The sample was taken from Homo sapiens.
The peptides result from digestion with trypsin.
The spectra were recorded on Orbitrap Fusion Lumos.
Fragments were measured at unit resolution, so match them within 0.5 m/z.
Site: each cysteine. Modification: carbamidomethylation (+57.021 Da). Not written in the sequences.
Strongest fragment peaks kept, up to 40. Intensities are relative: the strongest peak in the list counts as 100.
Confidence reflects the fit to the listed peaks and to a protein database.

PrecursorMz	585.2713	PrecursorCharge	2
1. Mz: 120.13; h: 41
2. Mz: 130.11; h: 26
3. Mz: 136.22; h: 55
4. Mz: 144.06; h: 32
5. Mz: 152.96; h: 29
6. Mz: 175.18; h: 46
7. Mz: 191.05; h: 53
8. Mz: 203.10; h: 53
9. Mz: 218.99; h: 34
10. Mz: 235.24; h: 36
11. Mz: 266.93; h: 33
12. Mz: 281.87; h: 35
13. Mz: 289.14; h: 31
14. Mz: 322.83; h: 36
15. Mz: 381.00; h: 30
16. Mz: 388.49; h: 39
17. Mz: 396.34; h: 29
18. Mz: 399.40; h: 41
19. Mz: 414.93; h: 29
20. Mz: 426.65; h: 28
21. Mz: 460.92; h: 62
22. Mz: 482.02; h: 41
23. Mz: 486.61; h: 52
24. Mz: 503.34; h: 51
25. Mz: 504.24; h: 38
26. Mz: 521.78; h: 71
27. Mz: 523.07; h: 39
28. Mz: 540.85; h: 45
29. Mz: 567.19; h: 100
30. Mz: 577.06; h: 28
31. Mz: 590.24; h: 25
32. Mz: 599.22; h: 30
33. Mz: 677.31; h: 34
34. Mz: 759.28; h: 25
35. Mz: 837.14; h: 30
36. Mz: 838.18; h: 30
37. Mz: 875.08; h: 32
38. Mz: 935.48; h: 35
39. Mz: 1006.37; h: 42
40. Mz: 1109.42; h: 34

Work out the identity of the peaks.
120.13 -> immonium F | 175.18 -> y1 | 191.05 -> a2 | 218.99 -> b2 | 289.14 -> y2 | 503.34 -> y4 | 590.24 -> y5 | 677.31 -> y6 | 837.14 -> y7

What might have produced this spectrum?
AFNCSSTLNR
Est. probability: 0.99

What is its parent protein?
Zinc finger protein 107 (ZNF107, Q9UII5), residues 644 to 653.

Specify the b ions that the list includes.
b2.

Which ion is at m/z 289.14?
The identity of the m/z 289.14 peak is y2: the last 2 residues (NR), charge 1+.